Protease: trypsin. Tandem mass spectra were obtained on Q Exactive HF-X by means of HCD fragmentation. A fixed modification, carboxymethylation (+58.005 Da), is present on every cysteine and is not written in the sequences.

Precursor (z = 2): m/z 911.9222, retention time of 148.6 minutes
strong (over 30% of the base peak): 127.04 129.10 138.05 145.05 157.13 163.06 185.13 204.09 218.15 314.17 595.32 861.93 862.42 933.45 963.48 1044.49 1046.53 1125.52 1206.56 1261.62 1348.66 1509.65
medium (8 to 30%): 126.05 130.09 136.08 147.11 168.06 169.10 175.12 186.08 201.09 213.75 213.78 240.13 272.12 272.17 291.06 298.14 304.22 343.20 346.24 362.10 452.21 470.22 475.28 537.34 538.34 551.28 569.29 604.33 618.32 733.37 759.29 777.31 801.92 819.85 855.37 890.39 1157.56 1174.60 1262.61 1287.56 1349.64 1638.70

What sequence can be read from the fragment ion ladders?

The precursor ion (m/z 911.9222, charge 2+) has a neutral mass of 1821.830 Da.

y ladder from the C-terminus, baseline water + proton = 19.018:
y1 147.11: +128.09 = K
y2 218.15: +71.04 = A
y3 346.24: +128.09 = K
y4 475.28: +129.04 = E
y5 604.33: +129.05 = E
y6 733.37: +129.04 = E
y7 862.42: +129.05 = E
y8 933.45: +71.03 = A
y9 1046.53: +113.08 = L/I
y10 1174.60: +128.07 = Q
y11 1261.62: +87.02 = S
y12 1348.66: +87.04 = S
Step from the last y ion to MH+: 474.18 = a stretch that the mass alone does not identify

b series (read from the N-terminus; start 1.007, a proton):
b2 185.13: +184.12 = possibly A + L/I
b3 314.17: +129.04 = E
b(n) 777.31: +463.14 = a stretch that the mass alone does not identify
b(n) 890.39: +113.08 = L/I

Given the precursor mass, the b ion at 314.17 and the y ion at 1348.66 break bonds that are 161.01 apart: C(+58.01)

Result: [184.12 Da]ECSSQLAEEEEKAK, incomplete where a mass is shown. Mass does not tell L from I, so L stands for either.

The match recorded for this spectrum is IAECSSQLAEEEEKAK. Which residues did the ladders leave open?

- IA: calculated 184.121, observed 184.12
Total: 1821.830 Da calculated, 1821.830 Da from the precursor.

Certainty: 0.99
Annotation: 933.45 y8, 185.13 b2, 1046.53 y9, 862.42 y7, 1261.62 y11, 314.17 b3, 157.13 a2, 129.10 y1-H2O, 1348.66 y12, 218.15 y2, 1509.65 y13, 1174.60 y10, 346.24 y3, 201.09 internal AE, 733.37 y6, 777.31 b7, 604.33 y5, 1157.56 y10-NH3, 147.11 y1, 475.28 y4, 1638.70 y14, 362.10 internal AEC, 855.37 y15++, 130.09 y1-NH3, 819.85 y14++, 890.39 b8, 291.06 internal EC, 759.29 b7-H2O